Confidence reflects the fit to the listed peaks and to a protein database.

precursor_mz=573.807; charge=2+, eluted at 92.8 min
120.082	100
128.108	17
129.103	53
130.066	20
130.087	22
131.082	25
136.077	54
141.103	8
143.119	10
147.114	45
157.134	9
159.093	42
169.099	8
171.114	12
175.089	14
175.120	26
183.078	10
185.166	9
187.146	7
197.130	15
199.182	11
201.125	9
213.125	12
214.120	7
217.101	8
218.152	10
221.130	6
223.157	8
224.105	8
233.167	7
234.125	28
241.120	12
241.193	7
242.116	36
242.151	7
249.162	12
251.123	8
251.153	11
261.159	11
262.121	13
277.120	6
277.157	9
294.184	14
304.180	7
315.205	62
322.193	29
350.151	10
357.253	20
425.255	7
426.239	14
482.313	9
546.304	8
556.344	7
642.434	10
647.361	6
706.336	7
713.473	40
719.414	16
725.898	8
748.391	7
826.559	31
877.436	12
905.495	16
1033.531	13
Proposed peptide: LGVEDFEPLK - 99%
Matched intensity: 27%
Bond coverage: 6 of 9
Stretches of unproven order: D5-E7, P8-L9
Fragment annotation: [(120.082, "Imm-F"), (129.103, "y1-H2O"), (147.114, "y1"), (130.087, "y1-NH3"), (357.253, "y3"), (1033.531, "y9"), (877.436, "y7"), (171.114, "b2"), (143.119, "a2"), (748.391, "y6")]

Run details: Sample organism: Bombyx mori. Proteolysis: trypsin. MS instrument: Orbitrap Exploris 480 | fragmentation: HCD.